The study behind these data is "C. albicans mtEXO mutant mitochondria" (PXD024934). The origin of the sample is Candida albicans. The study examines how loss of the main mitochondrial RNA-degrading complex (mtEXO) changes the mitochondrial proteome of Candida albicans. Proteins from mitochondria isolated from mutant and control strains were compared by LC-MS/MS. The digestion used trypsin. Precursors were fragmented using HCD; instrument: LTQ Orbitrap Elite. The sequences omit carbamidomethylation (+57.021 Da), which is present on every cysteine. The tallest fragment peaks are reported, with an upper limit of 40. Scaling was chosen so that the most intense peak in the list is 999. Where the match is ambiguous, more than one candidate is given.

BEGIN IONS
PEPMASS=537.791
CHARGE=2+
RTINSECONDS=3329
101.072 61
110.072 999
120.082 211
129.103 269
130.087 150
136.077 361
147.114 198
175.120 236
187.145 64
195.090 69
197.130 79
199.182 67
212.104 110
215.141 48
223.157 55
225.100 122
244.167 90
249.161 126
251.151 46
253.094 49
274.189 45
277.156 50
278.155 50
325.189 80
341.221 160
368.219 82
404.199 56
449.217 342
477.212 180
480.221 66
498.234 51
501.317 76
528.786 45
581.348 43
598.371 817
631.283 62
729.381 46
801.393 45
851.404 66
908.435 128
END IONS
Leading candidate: (pyro)-QLDHPNIVR
Match probability: 0.99
Could also be: none close
Modified residues: cyclisation to pyroglutamate on the N-terminus | Formula: C47H75N15O14 | Calculated mass: 1073.5618 Da | Bonds covered: 5 of 8 | Source protein: non-specific serine/threonine protein kinase (RCK2, A0A1D8PI07) | Protein positions: 182-190 | Species: Candida albicans
Assignments: y1 +R (175.120); y2 +V (274.189); y4 +NI (501.317); y5 +P (598.371); y6++ +H (368.219); b4 (477.212); b7 +PNI (801.393); y5-NH3 (581.348); a2 (197.130); a4 (449.217); p-H2O++ (528.786); internal PN (212.104); internal DH-CO (225.100); internal DH (253.094); internal PNI (325.189); imm Q (101.072); imm H (110.072)